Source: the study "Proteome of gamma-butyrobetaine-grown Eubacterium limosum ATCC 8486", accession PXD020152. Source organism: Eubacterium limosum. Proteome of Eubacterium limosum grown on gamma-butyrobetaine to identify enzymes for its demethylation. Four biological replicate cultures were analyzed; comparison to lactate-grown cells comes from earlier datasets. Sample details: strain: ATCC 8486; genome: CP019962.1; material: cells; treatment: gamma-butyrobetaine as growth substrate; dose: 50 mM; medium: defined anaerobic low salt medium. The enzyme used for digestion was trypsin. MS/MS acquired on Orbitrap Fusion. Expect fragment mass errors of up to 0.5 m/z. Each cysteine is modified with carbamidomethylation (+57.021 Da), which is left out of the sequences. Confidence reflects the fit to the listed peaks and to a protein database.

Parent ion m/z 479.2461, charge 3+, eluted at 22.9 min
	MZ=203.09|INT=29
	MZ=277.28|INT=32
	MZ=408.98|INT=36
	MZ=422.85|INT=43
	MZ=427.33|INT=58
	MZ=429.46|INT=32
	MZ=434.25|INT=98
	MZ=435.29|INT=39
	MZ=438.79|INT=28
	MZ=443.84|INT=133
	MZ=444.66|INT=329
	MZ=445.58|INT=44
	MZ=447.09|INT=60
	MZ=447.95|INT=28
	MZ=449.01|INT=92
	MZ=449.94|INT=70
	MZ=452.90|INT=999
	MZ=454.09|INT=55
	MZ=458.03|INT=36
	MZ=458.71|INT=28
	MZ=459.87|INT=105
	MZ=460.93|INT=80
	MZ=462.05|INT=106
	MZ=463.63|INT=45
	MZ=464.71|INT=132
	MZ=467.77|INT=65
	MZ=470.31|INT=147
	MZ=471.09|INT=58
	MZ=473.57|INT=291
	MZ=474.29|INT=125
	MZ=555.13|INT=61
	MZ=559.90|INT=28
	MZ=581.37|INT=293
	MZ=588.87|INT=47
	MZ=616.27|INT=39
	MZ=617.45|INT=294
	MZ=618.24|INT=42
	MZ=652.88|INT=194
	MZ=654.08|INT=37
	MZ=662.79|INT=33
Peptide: MADSIAESTGAVKR, 90%
Modifications: none | Molecular formula: C58H102N18O22S | Precursor error: +1.9 ppm | Share of listed intensity explained: 22% | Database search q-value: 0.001 | Observed mass: 1434.716 Da
Fragment matches:
	MZ=203.09|INT=29 b2
	MZ=277.28|INT=32 unknown
	MZ=408.98|INT=36 unknown
	MZ=422.85|INT=43 unknown
	MZ=427.33|INT=58 unknown
	MZ=429.46|INT=32 unknown
	MZ=434.25|INT=98 unknown
	MZ=435.29|INT=39 unknown
	MZ=438.79|INT=28 unknown
	MZ=443.84|INT=133 unknown
	MZ=444.66|INT=329 b9-H2O 2+
	MZ=445.58|INT=44 unknown
	MZ=447.09|INT=60 unknown
	MZ=447.95|INT=28 unknown
	MZ=449.01|INT=92 unknown
	MZ=449.94|INT=70 unknown
	MZ=452.90|INT=999 unknown
	MZ=454.09|INT=55 unknown
	MZ=458.03|INT=36 unknown
	MZ=458.71|INT=28 unknown
	MZ=459.87|INT=105 y9 2+
	MZ=460.93|INT=80 unknown
	MZ=462.05|INT=106 unknown
	MZ=463.63|INT=45 unknown
	MZ=464.71|INT=132 unknown
	MZ=467.77|INT=65 unknown
	MZ=470.31|INT=147 unknown
	MZ=471.09|INT=58 unknown
	MZ=473.57|INT=291 unknown
	MZ=474.29|INT=125 unknown
	MZ=555.13|INT=61 unknown
	MZ=559.90|INT=28 y11 2+
	MZ=581.37|INT=293 unknown
	MZ=588.87|INT=47 unknown
	MZ=616.27|INT=39 unknown
	MZ=617.45|INT=294 y12 2+
	MZ=618.24|INT=42 unknown
	MZ=652.88|INT=194 y13 2+
	MZ=654.08|INT=37 unknown
	MZ=662.79|INT=33 unknown